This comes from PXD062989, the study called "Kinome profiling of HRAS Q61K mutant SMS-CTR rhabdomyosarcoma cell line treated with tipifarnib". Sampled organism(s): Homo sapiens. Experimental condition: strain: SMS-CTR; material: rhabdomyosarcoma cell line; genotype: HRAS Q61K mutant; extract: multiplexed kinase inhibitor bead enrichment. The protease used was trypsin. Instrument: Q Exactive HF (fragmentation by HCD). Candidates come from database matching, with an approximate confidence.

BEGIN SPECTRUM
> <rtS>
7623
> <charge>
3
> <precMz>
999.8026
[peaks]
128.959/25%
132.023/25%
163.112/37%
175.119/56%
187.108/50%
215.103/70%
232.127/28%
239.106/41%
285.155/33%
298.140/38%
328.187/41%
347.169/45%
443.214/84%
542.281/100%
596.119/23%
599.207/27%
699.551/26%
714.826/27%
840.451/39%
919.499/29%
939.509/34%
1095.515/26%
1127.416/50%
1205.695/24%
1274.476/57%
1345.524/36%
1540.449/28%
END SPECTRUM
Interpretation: DVLDVIGQVLPEATTTAFEYEDEDGDR [good]
Modified residues: none; Share of listed intensity explained: 67%; Protein match: Dual specificity mitogen-activated protein kinase kinase 5 (MAP2K5, Q13163); Location: 43-69; Measured neutral mass: 2996.386 Da; Residues the ladder does not order: D1-V2, I6-Q8, L10-T16, E19-D24, G25-D26
Identified fragments: y1 175.119, a2 187.108, b2 215.103, int(GQV) 285.155, int(PEA) 298.140, b3 328.187, y3 347.169, b4 443.214, b5 542.281, b8 840.451, b9 939.509, y9 1127.416, y10 1274.476, y11 1345.524